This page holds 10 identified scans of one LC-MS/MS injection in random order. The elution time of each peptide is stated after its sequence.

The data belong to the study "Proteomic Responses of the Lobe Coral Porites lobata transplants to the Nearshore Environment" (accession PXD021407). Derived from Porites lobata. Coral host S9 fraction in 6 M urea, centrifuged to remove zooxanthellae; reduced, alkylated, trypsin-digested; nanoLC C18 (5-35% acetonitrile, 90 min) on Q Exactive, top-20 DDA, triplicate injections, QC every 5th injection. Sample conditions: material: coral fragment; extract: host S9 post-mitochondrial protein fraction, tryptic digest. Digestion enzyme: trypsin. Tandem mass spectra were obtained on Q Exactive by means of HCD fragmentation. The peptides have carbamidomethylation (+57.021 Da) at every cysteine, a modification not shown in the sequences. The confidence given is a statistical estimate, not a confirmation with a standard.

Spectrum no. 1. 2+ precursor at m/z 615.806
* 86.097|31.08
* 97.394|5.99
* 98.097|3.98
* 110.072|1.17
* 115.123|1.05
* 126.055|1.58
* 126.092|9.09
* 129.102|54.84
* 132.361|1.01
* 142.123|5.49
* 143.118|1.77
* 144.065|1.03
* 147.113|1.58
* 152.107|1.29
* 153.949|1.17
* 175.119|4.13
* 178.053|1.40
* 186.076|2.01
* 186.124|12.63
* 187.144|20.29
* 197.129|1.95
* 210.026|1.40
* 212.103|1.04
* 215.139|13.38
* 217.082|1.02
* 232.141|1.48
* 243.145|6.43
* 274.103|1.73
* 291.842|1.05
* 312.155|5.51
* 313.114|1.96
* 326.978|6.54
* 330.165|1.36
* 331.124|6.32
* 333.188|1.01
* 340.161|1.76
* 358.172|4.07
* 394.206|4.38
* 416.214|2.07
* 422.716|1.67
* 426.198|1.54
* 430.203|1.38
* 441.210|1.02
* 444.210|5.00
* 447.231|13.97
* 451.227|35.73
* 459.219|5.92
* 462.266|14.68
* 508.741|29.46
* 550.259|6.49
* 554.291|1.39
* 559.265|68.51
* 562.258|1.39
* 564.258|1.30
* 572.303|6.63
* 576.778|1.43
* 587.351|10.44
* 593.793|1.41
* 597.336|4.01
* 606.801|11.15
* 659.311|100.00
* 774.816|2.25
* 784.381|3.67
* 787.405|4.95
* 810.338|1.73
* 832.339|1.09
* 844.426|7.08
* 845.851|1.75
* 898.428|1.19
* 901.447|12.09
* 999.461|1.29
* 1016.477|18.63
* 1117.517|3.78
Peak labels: y1 at 175.119, y2 at 232.141, y3 at 333.188, y4 at 447.231, y5 at 562.258, y6 at 659.311, y7 at 787.405, y7^2 at 394.206, y8 at 844.426, y8^2 at 422.716, y9 at 901.447, y9^2 at 451.227, y10 at 1016.477, y10^2 at 508.741, y11 at 1117.517, y11^2 at 559.265, b2 at 215.139, b3 at 330.165, b5 at 444.210, b6 at 572.303, b8 at 784.381, b9 at 898.428, y4-17 at 430.203, y11-18^2 at 550.259, b2-18 at 197.129, b3-18 at 312.155, b5-18 at 426.198, b6-18 at 554.291, a2 at 187.144, a5 at 416.214, precursor-18^2 at 606.801, int. GK at 186.124, int. TD at 217.082, int. GGK at 243.145, int. TDG at 274.103, int. DNT-18 at 313.114, int. DNT at 331.124, int. DGGK at 358.172, imm. L/I at 86.097
Likeliest peptide: ITDGGKPDNTGR
Posterior probability: 0.99
Competing matches: none close
Retention time: 15.6 min

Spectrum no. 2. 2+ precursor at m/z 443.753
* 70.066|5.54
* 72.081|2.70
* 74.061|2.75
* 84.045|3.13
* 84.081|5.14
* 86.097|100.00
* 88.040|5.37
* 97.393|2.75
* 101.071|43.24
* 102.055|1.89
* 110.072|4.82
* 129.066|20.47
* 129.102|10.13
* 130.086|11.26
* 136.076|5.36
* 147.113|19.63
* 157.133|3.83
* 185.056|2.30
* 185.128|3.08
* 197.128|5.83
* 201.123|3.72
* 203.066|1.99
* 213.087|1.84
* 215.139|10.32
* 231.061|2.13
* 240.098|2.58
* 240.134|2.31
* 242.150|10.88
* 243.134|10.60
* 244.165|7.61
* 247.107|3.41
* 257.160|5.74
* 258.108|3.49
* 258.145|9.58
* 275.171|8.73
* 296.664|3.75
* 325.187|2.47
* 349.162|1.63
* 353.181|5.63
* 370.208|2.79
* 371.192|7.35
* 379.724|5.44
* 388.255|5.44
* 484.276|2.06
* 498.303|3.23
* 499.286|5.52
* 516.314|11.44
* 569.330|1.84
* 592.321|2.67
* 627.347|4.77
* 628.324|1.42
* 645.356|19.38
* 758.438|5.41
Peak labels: y1 at 147.113, y2 at 275.171, y3 at 388.255, y4 at 516.314, y5 at 645.356, y6 at 758.438, y6^2 at 379.724, b2 at 129.066, b3 at 242.150, b4 at 371.192, y1-18 at 129.102, y1-17 at 130.086, y2-18 at 257.160, y2-17 at 258.145, y4-18 at 498.303, y4-17 at 499.286, y5-18 at 627.347, y5-17 at 628.324, b4-18 at 353.181, a2 at 101.071, int. AL-28 at 157.133, int. AL at 185.128, int. LE-28 at 215.139, int. EQ-18 at 240.098, int. LE at 243.134, int. EQ at 258.108, int. QIQ at 370.208, int. LEQI at 484.276, imm. E-18 at 84.045, imm. K-17 at 84.081, imm. L/I at 86.097, imm. E at 102.055
Likeliest peptide: GALEQIQK
Posterior probability: 0.95
Competing matches: none close
Retention time: 30.4 min

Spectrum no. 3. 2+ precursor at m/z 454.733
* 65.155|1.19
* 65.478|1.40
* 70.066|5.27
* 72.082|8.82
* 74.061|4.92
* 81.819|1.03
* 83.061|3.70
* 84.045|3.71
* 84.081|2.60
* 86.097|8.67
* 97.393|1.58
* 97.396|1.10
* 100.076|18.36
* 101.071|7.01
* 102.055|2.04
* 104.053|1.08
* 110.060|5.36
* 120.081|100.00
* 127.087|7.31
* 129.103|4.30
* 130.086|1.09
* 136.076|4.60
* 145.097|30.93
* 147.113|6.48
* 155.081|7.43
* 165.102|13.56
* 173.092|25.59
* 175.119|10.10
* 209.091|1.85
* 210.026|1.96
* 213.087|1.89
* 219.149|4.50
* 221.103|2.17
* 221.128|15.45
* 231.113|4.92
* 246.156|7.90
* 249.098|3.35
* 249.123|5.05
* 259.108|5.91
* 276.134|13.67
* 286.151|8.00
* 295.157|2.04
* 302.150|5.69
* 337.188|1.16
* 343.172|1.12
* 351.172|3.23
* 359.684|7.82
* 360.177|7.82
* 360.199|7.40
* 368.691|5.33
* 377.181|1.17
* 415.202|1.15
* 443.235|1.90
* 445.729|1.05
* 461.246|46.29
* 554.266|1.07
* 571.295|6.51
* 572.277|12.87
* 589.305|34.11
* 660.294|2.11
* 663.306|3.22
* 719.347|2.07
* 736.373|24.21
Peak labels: y1 at 175.119, y2 at 246.156, y3 at 360.199, y4 at 461.246, y5 at 589.305, y5^2 at 295.157, y6 at 736.373, y6^2 at 368.691, b2 at 173.092, b6 at 663.306, y3-17 at 343.172, y4-18 at 443.235, y5-18 at 571.295, y5-17 at 572.277, y5-18^2 at 286.151, y6-17 at 719.347, y6-18^2 at 359.684, y6-17^2 at 360.177, b2-18 at 155.081, b3-18 at 302.150, a2 at 145.097, precursor-18^2 at 445.729, int. TF-28 at 221.128, int. TF-18 at 231.113, int. TF at 249.123, int. FQ at 276.134, int. TFQ at 377.181, imm. T at 74.061, imm. Q-17 at 84.045, imm. Q at 101.071, imm. F at 120.081
Likeliest peptide: ATFQTNAR
Posterior probability: 0.99
Competing matches: none close
Retention time: 22.1 min

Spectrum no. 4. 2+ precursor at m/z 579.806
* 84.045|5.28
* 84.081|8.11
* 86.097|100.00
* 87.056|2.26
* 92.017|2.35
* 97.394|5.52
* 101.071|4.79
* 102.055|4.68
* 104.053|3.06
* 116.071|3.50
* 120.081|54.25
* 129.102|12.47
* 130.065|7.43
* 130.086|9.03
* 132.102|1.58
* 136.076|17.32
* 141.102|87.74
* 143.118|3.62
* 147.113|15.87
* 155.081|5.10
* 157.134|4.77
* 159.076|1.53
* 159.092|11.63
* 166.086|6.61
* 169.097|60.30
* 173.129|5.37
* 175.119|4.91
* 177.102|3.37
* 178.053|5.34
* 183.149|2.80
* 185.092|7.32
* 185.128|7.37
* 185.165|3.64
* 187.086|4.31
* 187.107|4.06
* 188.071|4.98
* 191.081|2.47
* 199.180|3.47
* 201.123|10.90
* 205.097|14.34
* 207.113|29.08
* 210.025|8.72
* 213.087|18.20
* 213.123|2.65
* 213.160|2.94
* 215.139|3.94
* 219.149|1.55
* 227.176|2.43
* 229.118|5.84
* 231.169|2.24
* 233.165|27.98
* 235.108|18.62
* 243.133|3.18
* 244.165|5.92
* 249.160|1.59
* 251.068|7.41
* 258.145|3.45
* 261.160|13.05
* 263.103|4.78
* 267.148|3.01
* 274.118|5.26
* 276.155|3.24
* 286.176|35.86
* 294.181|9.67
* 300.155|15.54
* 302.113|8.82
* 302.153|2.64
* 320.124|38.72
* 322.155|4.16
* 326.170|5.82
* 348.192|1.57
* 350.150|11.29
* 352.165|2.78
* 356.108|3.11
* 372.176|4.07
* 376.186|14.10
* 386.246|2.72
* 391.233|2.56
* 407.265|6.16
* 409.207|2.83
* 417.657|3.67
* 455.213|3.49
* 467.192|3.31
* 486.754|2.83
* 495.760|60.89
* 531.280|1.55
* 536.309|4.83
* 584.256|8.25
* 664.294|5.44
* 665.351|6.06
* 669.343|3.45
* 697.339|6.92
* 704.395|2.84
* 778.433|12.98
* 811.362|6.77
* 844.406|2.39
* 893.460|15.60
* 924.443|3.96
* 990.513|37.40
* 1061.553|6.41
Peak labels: y1 at 147.113, y2 at 294.181, y3 at 407.265, y4 at 536.309, y5 at 665.351, y6 at 778.433, y7 at 893.460, y8 at 990.513, y8^2 at 495.760, y9 at 1061.553, y9^2 at 531.280, b2 at 169.097, y1-18 at 129.102, y1-17 at 130.086, y8-18^2 at 486.754, a2 at 141.102, int. PD-28 at 185.092, int. DL-28 at 201.123, int. PD at 213.087, int. LE-28 at 215.139, int. DL at 229.118, int. LF-28 at 233.165, int. LE at 243.133, int. LF at 261.160, int. PDL at 326.170, int. LEE at 372.176, int. PDLE at 455.213, int. PDLEE at 584.256, int. PDLEEL at 697.339, imm. E-18 at 84.045, imm. K-17 at 84.081, imm. L/I at 86.097, imm. E at 102.055, imm. F at 120.081
Likeliest peptide: PAPDLEELFK
Posterior probability: 0.99
Competing matches: none close
Retention time: 72.9 min

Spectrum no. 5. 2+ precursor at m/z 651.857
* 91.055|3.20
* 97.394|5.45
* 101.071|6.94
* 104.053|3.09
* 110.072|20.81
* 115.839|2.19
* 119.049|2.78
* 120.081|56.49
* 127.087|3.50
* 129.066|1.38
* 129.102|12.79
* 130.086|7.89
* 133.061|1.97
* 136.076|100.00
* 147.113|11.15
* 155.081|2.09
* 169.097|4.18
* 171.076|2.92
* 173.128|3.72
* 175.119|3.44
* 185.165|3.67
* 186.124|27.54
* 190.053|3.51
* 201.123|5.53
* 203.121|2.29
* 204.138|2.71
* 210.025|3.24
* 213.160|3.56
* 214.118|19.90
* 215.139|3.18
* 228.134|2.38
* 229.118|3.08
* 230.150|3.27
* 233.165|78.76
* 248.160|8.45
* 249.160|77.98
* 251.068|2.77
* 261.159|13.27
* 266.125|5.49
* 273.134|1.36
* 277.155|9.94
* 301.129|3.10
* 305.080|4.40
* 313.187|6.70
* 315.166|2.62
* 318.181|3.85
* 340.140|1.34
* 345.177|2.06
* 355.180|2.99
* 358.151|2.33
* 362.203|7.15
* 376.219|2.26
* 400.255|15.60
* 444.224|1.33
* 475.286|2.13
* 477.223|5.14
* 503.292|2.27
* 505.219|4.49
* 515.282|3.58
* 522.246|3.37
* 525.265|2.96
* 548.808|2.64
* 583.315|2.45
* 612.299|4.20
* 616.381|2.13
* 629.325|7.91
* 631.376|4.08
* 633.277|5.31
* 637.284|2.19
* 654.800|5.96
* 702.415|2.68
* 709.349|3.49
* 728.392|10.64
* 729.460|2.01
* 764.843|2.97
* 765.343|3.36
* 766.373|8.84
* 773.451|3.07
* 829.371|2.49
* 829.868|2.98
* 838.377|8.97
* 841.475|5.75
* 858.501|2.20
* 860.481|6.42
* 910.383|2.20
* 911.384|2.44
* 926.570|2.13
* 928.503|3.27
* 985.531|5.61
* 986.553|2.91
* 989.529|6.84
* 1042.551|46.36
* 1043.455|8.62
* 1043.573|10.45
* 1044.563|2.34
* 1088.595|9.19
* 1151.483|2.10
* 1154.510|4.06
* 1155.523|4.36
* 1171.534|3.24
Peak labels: y1 at 147.113, y4 at 400.255, y5 at 515.282, y6 at 629.325, y6^2 at 315.166, y7 at 728.392, y8 at 841.475, y9 at 928.503, y10 at 985.531, y11 at 1042.551, b2 at 261.159, b3 at 318.181, y1-18 at 129.102, y1-17 at 130.086, y6-17 at 612.299, b5-18 at 444.224, a2 at 233.165, int. IGG at 228.134, imm. F at 120.081
Likeliest peptide: FIGGSIVNDGPVK
Posterior probability: 0.99
Competing matches: none close
Retention time: 52.8 min

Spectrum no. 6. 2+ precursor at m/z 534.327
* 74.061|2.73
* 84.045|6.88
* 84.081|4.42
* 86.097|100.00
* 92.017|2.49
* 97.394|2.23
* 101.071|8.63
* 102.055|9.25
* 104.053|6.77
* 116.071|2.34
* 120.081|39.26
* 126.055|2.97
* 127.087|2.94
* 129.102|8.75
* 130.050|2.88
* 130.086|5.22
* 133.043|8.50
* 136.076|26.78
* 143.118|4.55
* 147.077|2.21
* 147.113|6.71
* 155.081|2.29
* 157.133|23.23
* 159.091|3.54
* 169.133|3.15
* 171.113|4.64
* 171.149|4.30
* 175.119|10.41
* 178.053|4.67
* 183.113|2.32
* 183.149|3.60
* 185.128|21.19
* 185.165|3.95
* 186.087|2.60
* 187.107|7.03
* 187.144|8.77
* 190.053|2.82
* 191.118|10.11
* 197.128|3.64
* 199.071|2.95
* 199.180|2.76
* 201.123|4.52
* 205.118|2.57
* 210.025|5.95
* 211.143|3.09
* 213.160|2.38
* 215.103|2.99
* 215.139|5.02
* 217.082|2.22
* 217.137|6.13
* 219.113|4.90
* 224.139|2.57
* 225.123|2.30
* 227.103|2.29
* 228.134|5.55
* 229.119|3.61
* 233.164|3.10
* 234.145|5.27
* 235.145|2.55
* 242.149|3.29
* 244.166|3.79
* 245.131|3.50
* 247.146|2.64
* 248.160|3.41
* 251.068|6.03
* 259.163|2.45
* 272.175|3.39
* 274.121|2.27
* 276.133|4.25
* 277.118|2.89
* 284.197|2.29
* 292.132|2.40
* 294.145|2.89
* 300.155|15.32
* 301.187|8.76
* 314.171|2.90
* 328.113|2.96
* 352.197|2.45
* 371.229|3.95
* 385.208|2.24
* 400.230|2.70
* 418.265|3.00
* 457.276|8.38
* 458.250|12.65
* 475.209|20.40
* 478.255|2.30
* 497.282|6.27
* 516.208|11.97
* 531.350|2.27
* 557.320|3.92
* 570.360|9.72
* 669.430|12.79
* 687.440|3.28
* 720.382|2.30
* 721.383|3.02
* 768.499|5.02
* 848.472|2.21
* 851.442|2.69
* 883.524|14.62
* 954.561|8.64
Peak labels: y1 at 147.113, y2 at 244.166, y3 at 301.187, y5 at 457.276, y6 at 570.360, y7 at 669.430, y8 at 768.499, y9 at 883.524, y10 at 954.561, b2 at 185.128, b3 at 300.155, y1-18 at 129.102, y1-17 at 130.086, a2 at 157.133, int. DVV at 314.171, int. ADVV at 385.208, imm. K-17 at 84.081, imm. L/I at 86.097
Likeliest peptide: IADVVIGVGPK
Posterior probability: 0.99
Competing matches: none close
Retention time: 50.7 min

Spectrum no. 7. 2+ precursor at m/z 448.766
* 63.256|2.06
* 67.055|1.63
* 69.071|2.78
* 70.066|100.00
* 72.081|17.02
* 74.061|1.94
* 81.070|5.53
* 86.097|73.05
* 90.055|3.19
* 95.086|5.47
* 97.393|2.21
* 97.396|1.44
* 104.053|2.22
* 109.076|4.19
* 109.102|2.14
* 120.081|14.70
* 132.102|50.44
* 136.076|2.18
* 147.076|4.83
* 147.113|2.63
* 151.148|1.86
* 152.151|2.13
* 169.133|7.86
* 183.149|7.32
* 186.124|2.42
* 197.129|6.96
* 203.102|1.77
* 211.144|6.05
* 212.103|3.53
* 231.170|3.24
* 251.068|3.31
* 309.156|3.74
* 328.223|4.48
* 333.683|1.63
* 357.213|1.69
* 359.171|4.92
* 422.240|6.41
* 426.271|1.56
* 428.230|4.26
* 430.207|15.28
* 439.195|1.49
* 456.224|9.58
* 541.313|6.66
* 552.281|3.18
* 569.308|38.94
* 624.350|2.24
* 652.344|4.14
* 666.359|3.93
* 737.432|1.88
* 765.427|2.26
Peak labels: y1 at 132.102, y2 at 231.170, y3 at 328.223, b2 at 211.144, b4 at 422.240, b5 at 569.308, b6 at 666.359, b7 at 765.427, b5-17 at 552.281, a2 at 183.149, a5 at 541.313, a7 at 737.432, int. PV-28 at 169.133, int. PV at 197.129, int. PN at 212.103, int. PPN at 309.156, int. PNF at 359.171, int. PPNF at 456.224, int. PPNFPV at 652.344, imm. P at 70.066, imm. V at 72.081, imm. L/I at 86.097, imm. F at 120.081
Likeliest peptide: LPPNFPVI
Posterior probability: 0.95
Competing matches: none close
Retention time: 76.6 min

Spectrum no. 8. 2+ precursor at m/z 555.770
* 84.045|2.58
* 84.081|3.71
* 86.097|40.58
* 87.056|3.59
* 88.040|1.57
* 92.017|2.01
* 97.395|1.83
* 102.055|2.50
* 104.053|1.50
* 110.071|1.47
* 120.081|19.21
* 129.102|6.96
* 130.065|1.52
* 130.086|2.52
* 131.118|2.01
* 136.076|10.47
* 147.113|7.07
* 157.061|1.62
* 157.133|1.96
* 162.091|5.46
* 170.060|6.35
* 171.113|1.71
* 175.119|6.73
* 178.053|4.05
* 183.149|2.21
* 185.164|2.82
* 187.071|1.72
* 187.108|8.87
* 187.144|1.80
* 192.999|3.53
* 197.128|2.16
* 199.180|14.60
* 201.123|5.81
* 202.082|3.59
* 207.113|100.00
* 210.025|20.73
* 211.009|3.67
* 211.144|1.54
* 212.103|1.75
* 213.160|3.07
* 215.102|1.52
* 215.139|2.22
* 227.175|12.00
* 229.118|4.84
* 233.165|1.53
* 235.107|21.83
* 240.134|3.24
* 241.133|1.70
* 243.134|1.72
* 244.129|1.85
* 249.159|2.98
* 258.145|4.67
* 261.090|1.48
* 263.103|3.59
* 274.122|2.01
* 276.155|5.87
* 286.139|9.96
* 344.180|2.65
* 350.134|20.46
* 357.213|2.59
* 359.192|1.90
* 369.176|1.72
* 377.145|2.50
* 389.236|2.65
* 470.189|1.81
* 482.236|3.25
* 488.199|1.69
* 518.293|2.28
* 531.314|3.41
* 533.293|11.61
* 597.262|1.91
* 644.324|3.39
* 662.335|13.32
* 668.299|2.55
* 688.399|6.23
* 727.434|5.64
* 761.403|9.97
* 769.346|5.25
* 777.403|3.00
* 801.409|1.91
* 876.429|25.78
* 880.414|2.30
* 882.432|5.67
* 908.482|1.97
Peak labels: y1 at 147.113, y2 at 276.155, y3 at 389.236, y5 at 533.293, y6 at 662.335, y7 at 761.403, y8 at 876.429, b2 at 235.107, b3 at 350.134, y1-18 at 129.102, y1-17 at 130.086, y2-18 at 258.145, y6-18 at 644.324, a2 at 207.113, int. EG at 187.071, int. DV-28 at 187.108, int. SI at 201.123, int. DV at 215.102, int. IE-28 at 215.139, int. VE at 229.118, int. IE at 243.134, int. FD at 263.103, int. VEG at 286.139, imm. E-18 at 84.045, imm. K-17 at 84.081, imm. L/I at 86.097, imm. D at 88.040, imm. E at 102.055, imm. F at 120.081
Likeliest peptide: SFDVEGSIEK
Posterior probability: 0.99
Competing matches: none close
Retention time: 45.4 min

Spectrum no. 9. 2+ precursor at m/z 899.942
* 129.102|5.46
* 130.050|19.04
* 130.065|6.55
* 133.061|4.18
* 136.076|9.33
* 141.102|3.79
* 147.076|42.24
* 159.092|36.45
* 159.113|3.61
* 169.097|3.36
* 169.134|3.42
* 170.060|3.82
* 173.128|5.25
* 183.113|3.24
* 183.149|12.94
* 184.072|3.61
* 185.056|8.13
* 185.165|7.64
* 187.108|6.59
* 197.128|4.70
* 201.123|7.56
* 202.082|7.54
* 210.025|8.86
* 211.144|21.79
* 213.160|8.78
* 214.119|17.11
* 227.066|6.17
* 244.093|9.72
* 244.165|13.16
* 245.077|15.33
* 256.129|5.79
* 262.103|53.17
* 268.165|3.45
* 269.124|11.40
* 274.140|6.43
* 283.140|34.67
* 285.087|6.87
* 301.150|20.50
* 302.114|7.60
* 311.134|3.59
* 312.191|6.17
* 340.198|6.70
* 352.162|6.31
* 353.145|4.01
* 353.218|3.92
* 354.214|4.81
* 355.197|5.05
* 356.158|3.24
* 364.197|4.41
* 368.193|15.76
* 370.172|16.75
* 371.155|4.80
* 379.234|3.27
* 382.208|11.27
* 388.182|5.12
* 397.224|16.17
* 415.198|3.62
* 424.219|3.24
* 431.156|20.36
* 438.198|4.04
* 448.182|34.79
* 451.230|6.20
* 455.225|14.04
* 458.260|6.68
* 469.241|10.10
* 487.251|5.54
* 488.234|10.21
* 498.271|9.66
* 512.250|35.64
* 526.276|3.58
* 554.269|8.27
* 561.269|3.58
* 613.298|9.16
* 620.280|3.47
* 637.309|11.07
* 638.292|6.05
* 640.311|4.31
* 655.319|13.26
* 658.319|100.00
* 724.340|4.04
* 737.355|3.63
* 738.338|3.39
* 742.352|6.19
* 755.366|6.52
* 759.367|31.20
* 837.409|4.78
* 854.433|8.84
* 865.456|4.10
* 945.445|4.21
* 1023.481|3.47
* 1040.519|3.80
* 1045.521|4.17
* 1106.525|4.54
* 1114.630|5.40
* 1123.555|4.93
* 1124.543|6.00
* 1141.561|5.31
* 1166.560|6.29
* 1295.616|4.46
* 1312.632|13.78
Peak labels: y1 at 147.076, y2 at 262.103, y3 at 448.182, y4 at 561.269, y5 at 658.319, y6 at 759.367, y7 at 945.445, y11 at 1312.632, b2 at 214.119, b3 at 301.150, b5 at 487.251, b8 at 755.366, b9 at 854.433, b10 at 1040.519, b11 at 1141.561, y1-17 at 130.050, y2-18 at 244.093, y2-17 at 245.077, y3-17 at 431.156, y5-18 at 640.311, y11-17 at 1295.616, b3-18 at 283.140, b4-18 at 382.208, b5-18 at 469.241, b8-18 at 737.355, b8-17 at 738.338, b9-17 at 837.409, b10-17 at 1023.481, b11-18 at 1123.555, b11-17 at 1124.543, int. SV-28 at 159.113, int. SV-18 at 169.097, int. PL-28 at 183.149, int. NS-18 at 184.072, int. SV at 187.108, int. NS at 202.082, int. PL at 211.144, int. SVS-18 at 256.129, int. PGN at 269.124, int. SVS at 274.140, int. WD at 302.114, int. TPL at 312.191, int. SPGN at 356.158, int. PGNV at 368.193, int. NSVS at 388.182, int. PLW at 397.224, int. LWD at 415.198, int. WTPL at 498.271, int. PLWD at 512.250, int. PGNVW at 554.269, int. PGNVWT at 655.319, imm. W at 159.092
Likeliest peptide: VNSVSPGNVWTPLWDQ
Posterior probability: 0.98
Competing matches: none close
Retention time: 83.5 min

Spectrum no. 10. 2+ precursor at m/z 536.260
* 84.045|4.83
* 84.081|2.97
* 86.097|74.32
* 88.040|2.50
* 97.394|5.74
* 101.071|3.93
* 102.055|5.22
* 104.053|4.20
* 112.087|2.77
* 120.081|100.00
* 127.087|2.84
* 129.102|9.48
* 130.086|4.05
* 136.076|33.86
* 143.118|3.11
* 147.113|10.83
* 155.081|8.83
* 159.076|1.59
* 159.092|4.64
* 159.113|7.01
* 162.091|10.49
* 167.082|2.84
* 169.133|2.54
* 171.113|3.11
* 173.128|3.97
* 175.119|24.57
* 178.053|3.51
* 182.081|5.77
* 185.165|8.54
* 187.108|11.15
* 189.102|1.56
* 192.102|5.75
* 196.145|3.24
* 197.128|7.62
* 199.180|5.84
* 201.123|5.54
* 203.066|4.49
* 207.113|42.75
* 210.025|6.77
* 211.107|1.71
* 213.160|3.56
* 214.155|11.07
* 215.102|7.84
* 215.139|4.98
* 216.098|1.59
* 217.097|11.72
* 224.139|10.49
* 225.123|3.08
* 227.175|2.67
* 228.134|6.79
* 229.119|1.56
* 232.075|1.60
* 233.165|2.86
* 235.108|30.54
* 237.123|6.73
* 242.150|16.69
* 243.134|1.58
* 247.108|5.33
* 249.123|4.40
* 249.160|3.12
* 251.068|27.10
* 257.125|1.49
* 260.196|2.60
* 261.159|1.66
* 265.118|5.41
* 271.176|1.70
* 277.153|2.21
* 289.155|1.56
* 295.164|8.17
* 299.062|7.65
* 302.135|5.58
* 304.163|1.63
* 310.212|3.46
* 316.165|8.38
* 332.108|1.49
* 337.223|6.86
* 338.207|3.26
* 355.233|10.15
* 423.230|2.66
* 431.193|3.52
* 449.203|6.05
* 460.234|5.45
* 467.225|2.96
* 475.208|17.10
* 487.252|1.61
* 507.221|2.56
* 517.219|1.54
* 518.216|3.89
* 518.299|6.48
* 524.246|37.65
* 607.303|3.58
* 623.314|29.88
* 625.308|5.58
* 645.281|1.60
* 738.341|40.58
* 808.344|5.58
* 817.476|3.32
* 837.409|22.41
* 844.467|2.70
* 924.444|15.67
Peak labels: y1 at 175.119, y2 at 304.163, y3 at 467.225, y4 at 524.246, y5 at 623.314, y6 at 738.341, y7 at 837.409, y8 at 924.444, b2 at 235.108, b4 at 449.203, y4-17 at 507.221, b2-18 at 217.097, b3-18 at 316.165, b4-18 at 431.193, a2 at 207.113, int. SV-28 at 159.113, int. SV at 187.108, int. VD at 215.102, int. SVD at 302.135, imm. E-18 at 84.045, imm. D at 88.040, imm. E at 102.055, imm. R-17 at 112.087, imm. F at 120.081, imm. Y at 136.076
Likeliest peptide: FSVDVGYER
Posterior probability: 0.99
Competing matches: none close
Retention time: 49.5 min